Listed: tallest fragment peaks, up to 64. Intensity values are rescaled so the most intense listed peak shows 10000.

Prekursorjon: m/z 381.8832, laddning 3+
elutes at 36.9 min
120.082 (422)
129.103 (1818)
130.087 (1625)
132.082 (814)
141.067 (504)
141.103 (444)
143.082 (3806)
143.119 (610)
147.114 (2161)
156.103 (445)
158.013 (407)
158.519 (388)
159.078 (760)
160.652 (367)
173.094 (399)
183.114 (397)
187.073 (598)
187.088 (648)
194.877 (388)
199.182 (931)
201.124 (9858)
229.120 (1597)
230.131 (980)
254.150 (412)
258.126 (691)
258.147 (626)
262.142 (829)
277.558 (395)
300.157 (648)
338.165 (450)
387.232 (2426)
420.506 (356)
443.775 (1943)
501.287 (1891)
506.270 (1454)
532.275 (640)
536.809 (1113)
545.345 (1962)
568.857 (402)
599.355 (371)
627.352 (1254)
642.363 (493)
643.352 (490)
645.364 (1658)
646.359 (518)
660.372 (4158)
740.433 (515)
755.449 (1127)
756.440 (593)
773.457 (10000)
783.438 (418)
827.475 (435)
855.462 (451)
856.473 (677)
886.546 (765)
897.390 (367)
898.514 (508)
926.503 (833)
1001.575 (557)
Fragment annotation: 147.11 -> y1, 545.35 -> y4, 660.37 -> y5, 773.46 -> y6, 387.23 -> y6^2+, 886.55 -> y7, 443.78 -> y7^2+, 1001.58 -> y8, 501.29 -> y8^2+, 536.81 -> y9^2+, 143.08 -> b2, 129.10 -> y1-18, 130.09 -> y1-17, 258.15 -> y2-18, 642.36 -> y5-18, 755.45 -> y6-18, 159.08 -> int. AD-28, 187.07 -> int. AD, 201.12 -> int. DI-28, 229.12 -> int. DI, 300.16 -> int. ADI
Call: AADILDRIEK
Assignment confidence: firm, 99%
Not ruled out: nothing close
Mass error: -1.5 ppm; Matched intensity: 69%; Bond coverage: 7 of 9; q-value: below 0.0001; From protein: Pre-mRNA-processing factor 39 isoform X1 (LOC113504863, A0A7E5WSK8); Protein's organism: Trichoplusia ni

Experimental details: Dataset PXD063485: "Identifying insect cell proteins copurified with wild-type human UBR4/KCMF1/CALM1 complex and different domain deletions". organism=Trichoplusia ni. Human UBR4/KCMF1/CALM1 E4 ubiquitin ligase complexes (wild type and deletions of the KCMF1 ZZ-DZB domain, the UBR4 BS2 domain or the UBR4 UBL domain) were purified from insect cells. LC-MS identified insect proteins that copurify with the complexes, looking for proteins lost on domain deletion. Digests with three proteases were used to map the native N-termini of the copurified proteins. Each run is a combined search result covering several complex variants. Sample details: strain: High Five cells; material: purified recombinant human UBR4/KCMF1/CALM1 complex with copurified insect proteins; extract: HisTrap affinity and size-exclusion purification. Protease for the digest: trypsin. How were the spectra acquired? On Orbitrap Exploris 480, using HCD.